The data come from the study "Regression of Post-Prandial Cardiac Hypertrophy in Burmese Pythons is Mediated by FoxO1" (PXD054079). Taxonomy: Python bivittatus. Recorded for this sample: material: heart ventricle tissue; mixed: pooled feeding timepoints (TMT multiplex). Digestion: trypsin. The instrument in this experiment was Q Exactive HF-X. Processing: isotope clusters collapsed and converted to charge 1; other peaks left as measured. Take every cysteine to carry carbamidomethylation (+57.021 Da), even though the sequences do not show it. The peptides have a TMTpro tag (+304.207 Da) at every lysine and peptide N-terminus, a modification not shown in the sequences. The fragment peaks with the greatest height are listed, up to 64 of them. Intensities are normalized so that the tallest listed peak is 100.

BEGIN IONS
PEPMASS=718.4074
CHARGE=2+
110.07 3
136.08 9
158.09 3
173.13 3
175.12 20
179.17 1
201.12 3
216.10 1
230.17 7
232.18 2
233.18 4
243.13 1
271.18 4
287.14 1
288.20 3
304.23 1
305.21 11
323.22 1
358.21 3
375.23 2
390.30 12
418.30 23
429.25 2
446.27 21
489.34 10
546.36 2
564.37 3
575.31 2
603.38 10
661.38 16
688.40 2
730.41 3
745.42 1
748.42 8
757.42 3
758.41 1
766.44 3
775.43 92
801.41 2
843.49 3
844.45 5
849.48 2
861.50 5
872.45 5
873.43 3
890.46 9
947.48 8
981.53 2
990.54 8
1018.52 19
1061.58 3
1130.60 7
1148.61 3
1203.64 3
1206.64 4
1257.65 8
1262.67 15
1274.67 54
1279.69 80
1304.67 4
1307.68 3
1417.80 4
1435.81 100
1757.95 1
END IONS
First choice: IAGN[Deamidated]SIEASIR (0.99)
Formula: C55[13C]7H107N15[15N]2O21
Share of listed intensity explained: 64%
Backbone bonds with an ion: 10 of 10
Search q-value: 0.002
Fragment ions:
  175.12 y1
  288.20 y2
  375.23 y3
  446.27 y4
  575.31 y5
  688.40 y6
  775.43 y7
  890.46 y8
  947.48 y9
  1018.52 y10
  418.30 b1
  489.34 b2
  546.36 b3
  661.38 b4
  748.42 b5
  861.50 b6
  990.54 b7
  1061.58 b8
  1148.61 b9
  158.09 y1-NH3
  271.18 y2-NH3
  358.21 y3-NH3
  429.25 y4-NH3
  757.42 y7-H2O
  758.41 y7-NH3
  872.45 y8-H2O
  873.43 y8-NH3
  730.41 b5-H2O
  843.49 b6-H2O
  1130.60 b9-H2O
  390.30 a1
  1435.81 parent
  173.13 internal SI-CO
  201.12 internal SI
  243.13 internal IE
  305.21 intact tag